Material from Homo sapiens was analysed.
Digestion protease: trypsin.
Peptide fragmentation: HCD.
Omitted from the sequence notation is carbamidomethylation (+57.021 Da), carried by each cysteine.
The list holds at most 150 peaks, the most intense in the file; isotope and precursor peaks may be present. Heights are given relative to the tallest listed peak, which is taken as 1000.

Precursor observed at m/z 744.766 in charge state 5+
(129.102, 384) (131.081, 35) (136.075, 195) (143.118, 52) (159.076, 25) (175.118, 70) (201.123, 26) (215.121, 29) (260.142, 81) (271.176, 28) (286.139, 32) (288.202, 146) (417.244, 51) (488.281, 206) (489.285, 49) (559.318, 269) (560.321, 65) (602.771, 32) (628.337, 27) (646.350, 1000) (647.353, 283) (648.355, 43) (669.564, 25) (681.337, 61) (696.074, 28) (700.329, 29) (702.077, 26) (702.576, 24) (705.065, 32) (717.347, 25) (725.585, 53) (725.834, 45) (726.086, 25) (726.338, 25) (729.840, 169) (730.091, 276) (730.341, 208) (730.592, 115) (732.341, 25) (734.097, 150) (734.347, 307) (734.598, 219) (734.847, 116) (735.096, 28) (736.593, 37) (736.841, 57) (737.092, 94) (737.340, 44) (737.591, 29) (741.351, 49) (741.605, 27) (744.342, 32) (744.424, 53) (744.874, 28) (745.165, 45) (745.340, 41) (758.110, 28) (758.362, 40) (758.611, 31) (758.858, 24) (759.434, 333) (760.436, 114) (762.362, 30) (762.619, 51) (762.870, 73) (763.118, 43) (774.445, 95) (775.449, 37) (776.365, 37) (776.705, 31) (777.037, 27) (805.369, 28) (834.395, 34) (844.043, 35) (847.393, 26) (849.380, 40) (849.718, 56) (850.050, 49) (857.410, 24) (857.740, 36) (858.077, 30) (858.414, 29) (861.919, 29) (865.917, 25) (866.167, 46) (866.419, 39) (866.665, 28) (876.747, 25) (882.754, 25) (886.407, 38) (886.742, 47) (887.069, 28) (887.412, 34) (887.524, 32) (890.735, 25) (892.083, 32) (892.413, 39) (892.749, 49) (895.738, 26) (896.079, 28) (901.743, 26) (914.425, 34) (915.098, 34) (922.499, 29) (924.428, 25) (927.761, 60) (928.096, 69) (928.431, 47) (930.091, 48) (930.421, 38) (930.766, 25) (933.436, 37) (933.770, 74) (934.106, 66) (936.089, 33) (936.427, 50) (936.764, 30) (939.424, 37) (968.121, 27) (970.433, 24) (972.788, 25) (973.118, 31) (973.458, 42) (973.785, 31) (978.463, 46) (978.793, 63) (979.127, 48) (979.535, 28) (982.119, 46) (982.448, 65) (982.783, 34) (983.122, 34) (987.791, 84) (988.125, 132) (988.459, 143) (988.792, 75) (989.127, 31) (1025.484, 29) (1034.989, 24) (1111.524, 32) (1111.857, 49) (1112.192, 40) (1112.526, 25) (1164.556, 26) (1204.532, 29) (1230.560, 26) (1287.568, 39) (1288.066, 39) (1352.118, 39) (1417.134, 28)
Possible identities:
1. KMKDTDSEEEIREAFRVFDKDGNGYISAAELR (strong, 90%)
Modifications: none; Molecular formula: C159H251N45O56S; Share of listed intensity explained: 42%; Observed mass: 3718.794 Da; Stretches of unproven order: K1-M2, D4-D19, K20-D21, G22-N23
Identified fragments: y1 at 175.12 | y2 at 288.20 | y3 at 417.24 | y4 at 488.28 | y5 at 559.32 | y6 at 646.35 | y7 at 759.43 | y8 at 922.50 | y29³⁺ at 1111.52 | b2 at 260.14 | b19³⁺ at 776.37 | b21³⁺ at 857.41 | b23³⁺ at 914.43 | b24³⁺ at 933.44 | b25³⁺ at 987.79 | b26³⁺ at 1025.48 | y2-NH3 at 271.18 | y6-H2O at 628.34 | parent-NH3⁵⁺ at 741.35 | internal SA-CO at 131.08 | internal SA at 159.08 | internal IS at 201.12 | imm. Y at 136.08 | y4+i at 489.29 | y5+i at 560.32 | y6+i at 647.35 | y6+2i at 648.36 | y7+i at 760.44 | b19³⁺+i at 776.71 | b19³⁺+2i at 777.04 | b21³⁺+i at 857.74 | b21³⁺+2i at 858.08 | b21³⁺+3i at 858.41 | b24³⁺+i at 933.77 | b24³⁺+2i at 934.11 | b25³⁺+i at 988.13 | b25³⁺+2i at 988.46 | b25³⁺+3i at 988.79 | y29³⁺+i at 1111.86 | y29³⁺+2i at 1112.19 | y29³⁺+3i at 1112.53